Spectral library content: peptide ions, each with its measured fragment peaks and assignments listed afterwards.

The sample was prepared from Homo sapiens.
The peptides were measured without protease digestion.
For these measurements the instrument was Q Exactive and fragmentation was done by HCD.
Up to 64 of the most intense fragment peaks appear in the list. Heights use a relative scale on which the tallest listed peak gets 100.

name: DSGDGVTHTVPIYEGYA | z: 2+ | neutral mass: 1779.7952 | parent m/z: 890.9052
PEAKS
129.103,3
136.076,100 "imm. Y"
143.082,3
147.077,5
173.092,3
183.149,15 "internal-PI-CO"
187.072,4 "internal-EG"
193.097,28 "internal-GY-CO"
200.104,8
211.144,14 "internal-PI"
221.092,19 "internal-GY"
233.149,3
239.116,3 "internal-TH"
253.119,23 "y2"
265.118,8 "internal-YE-CO"
270.109,3
288.119,3
293.114,20 "internal-YE"
304.130,6
310.141,6 "y3"
322.148,3
332.124,6 "internal-YEG-H2O"
350.135,27 "internal-YEG"
359.030,3
359.156,3
374.208,10 "internal-PIY"
374.252,5
485.203,8
503.253,11 "internal-PIYE"
513.195,4 "b6-H2O"
524.742,3 "b11-H2O^2+"
533.744,6 "b11^2+"
560.273,7 "internal-PIYEG"
577.310,3
602.237,4
618.322,11
629.788,4
695.340,5
706.312,3
712.259,3
715.312,3
723.338,5 "internal-PIYEGY"
751.294,3 "b8-H2O"
769.310,7 "b8"
812.383,10 "y7"
826.337,4
852.347,15 "b9-H2O"
854.401,3
870.358,19 "b9"
923.422,3
925.402,8
933.406,3
941.434,6 "a10"
951.417,40 "b10-H2O"
969.427,48 "b10"
1066.486,4 "b11"
1151.567,4 "a12"
1161.558,5 "b12-H2O"
1175.534,3
1179.565,30 "b12"
1342.627,8 "b13"
1419.642,3
1471.662,6 "b14"
1528.690,16 "b15"
Match probability: 99%